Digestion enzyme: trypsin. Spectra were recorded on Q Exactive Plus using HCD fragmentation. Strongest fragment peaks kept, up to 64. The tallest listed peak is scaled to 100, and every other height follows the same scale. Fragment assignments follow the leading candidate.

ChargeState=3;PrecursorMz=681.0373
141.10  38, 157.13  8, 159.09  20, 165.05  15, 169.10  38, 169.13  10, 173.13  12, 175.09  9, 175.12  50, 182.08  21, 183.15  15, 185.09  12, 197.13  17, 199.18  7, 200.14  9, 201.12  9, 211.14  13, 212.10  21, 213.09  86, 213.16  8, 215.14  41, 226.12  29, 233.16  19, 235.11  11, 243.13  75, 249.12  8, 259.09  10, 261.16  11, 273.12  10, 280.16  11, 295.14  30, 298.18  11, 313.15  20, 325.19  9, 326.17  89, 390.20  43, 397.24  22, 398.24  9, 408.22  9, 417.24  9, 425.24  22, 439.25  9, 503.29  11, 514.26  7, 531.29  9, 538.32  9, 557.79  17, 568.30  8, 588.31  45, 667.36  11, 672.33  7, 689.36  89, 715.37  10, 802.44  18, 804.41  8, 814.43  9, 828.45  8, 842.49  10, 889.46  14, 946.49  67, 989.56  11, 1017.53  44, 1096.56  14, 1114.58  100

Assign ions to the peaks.
* 175.12 = y1
* 417.24 = y3
* 531.29 = y4
* 588.31 = y5
* 689.36 = y6
* 802.44 = y7
* 889.46 = y8
* 946.49 = y9
* 1017.53 = y10
* 1114.58 = y11
* 557.79 = y11²⁺
* 243.13 = b2
* 390.20 = b3
* 503.29 = b4
* 715.37 = b6
* 828.45 = b7
* 514.26 = y4-NH3
* 672.33 = y6-NH3
* 1096.56 = y11-H2O
* 215.14 = a2
* 141.10 = PA-CO internal
* 169.10 = PA internal
* 169.13 = VP-CO internal
* 173.13 = SI-CO internal
* 183.15 = LP-CO internal
* 185.09 = PD-CO internal
* 197.13 = VP internal
* 201.12 = SI internal
* 211.14 = LP internal
* 213.09 = PD internal
* 213.16 = LV internal
* 226.12 = PAG internal
* 233.16 = FL-CO internal
* 261.16 = FL internal
* 273.12 = TGN internal
* 313.15 = PAGS internal
* 325.19 = VPAG internal
* 326.17 = LPD internal
* 425.24 = PDLV internal
* 439.25 = LPDL internal

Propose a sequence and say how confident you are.
LEFLPDLVPAGSITGNIER
Estimated probability: 0.99
Other candidates: none found

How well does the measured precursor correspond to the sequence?
theoretical_mz=681.0370; error=+0.4 ppm.

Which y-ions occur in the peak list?
y1, y3, y4, y5, y6, y7, y8, y9, y10 and y11.

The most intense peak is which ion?
That's y11 at m/z 1114.58, in other words the last 11 residues (PAGSITGNIER), charge 1+.